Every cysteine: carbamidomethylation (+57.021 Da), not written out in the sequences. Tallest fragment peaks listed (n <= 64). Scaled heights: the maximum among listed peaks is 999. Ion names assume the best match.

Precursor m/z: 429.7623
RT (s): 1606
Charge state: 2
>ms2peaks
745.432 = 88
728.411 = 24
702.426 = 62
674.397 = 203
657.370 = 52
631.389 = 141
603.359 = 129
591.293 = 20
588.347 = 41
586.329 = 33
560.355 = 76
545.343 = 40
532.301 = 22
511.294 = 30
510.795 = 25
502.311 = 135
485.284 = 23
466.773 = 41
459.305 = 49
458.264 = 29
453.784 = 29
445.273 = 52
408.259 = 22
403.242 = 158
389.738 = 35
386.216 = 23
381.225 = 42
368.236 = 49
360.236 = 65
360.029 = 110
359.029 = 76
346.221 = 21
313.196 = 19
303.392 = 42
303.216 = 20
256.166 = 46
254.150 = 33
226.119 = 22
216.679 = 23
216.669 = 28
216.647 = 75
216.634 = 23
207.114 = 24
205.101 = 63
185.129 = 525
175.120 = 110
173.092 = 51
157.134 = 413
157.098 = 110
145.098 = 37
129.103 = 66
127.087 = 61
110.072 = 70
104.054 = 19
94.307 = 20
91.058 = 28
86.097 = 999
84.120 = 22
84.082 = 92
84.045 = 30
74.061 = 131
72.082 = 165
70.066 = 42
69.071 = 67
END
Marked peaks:
175.120,y1 +R
346.221,y2 +K(+43.01)
403.242,y3 +G
502.311,y4 +V
603.359,y5 +T
674.397,y6 +A
745.432,y7 +A
185.129,b2 +IA
256.166,b3 +A
386.216,y3-17
485.284,y4-17
586.329,y5-17
657.370,y6-17
728.411,y7-17
157.134,a2
129.103,int VG-28
145.098,int AT-28
157.098,int VG
173.092,int AT
72.082,immonium V
74.061,immonium T
86.097,immonium L/I
Best hit: IAATVGK(+43.01)R
P(correct): 0.90
Alternative assignments: nothing close
Chemical formula: C36H67N13O11
Calculated monoisotopic mass: 857.5083 Da
Share of listed intensity explained: 65%
Taxon: Methanococcus maripaludis
Residues the ladder does not order: none

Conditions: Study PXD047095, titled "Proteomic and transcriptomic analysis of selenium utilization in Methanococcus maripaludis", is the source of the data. The origin of the sample is Methanococcus maripaludis. The sample: strain: JJ (DSM 2067); genome: CP026606; material: cells; medium: McSe medium. Digestion protease: trypsin. Instrument: Q Exactive (fragmentation by HCD).